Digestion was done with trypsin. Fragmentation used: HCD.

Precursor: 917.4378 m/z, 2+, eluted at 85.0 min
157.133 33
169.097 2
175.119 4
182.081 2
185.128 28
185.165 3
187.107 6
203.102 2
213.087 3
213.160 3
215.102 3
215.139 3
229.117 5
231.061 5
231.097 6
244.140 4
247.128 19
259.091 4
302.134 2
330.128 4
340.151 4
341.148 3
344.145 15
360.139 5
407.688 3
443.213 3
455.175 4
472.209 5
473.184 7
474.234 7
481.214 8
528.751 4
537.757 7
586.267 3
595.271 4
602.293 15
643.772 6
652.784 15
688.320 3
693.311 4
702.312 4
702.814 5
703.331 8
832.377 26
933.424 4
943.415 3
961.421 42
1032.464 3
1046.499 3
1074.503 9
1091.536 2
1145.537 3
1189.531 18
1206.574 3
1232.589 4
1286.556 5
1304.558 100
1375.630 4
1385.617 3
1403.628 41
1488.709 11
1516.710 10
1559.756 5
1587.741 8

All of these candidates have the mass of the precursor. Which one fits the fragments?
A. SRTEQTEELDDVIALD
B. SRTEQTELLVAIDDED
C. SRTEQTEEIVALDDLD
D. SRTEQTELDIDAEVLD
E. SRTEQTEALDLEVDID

A

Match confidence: 99%
Ions assigned:
- internal IA-CO, 157.133
- internal IA, 185.128
- internal VI-CO, 185.165
- internal DV-CO, 187.107
- internal TE-CO, 203.102
- internal TE-H2O, 213.087
- internal VI, 213.160
- internal DV, 215.102
- y2-H2O, 229.117
- internal DD, 231.061
- internal TE, 231.097
- b2, 244.140
- y2, 247.128
- internal EE, 259.091
- internal DDV, 330.128
- internal LDD, 344.145
- internal TEE, 360.139
- internal LDDV, 443.213
- b8-H2O²⁺, 472.209
- internal ELDD, 473.184
- b4, 474.234
- b8²⁺, 481.214
- b9-H2O²⁺, 528.751
- b9²⁺, 537.757
- b10-H2O²⁺, 586.267
- b10²⁺, 595.271
- b5, 602.293
- b11-H2O²⁺, 643.772
- b11²⁺, 652.784
- b12-H2O²⁺, 693.311
- b12²⁺, 702.312
- b12²⁺ 13C, 702.814
- b6, 703.331
- b7, 832.377
- a8, 933.424
- b8-H2O, 943.415
- b8, 961.421
- b9, 1074.503
- b10, 1189.531
- y11, 1232.589
- b11-H2O, 1286.556
- b11, 1304.558
- a12, 1375.630
- b12-H2O, 1385.617
- b12, 1403.628
- a13, 1488.709
- b13, 1516.710
- a14, 1559.756
- b14, 1587.741